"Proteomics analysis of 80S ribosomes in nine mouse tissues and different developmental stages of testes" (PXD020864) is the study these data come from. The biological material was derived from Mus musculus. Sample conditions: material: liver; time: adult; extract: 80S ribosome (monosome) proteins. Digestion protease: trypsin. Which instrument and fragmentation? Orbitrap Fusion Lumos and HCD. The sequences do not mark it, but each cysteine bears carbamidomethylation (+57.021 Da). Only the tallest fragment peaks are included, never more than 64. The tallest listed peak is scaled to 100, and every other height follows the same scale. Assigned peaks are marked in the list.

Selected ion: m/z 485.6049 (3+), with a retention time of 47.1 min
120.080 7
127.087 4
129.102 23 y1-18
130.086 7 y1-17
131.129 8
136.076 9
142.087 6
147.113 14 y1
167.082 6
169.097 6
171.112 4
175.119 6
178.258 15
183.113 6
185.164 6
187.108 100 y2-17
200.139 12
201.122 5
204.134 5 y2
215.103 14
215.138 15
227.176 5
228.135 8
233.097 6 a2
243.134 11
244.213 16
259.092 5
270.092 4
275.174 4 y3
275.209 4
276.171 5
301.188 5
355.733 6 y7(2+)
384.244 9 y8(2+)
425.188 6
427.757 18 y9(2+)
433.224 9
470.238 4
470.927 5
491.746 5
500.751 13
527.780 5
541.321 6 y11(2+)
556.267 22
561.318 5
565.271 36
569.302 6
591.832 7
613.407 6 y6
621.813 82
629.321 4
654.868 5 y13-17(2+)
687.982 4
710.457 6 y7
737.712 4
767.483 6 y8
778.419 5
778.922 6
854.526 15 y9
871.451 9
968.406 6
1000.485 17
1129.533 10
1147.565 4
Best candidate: EMLNISGPPLKAGK
Confidence in the match: 99%
Modifications: none
Precursor mass error: -2.3 ppm
Share of listed intensity explained: 33%
Bond coverage: 8 of 13
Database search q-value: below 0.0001
Taxon: Mus musculus
Observed mass: 1453.793 Da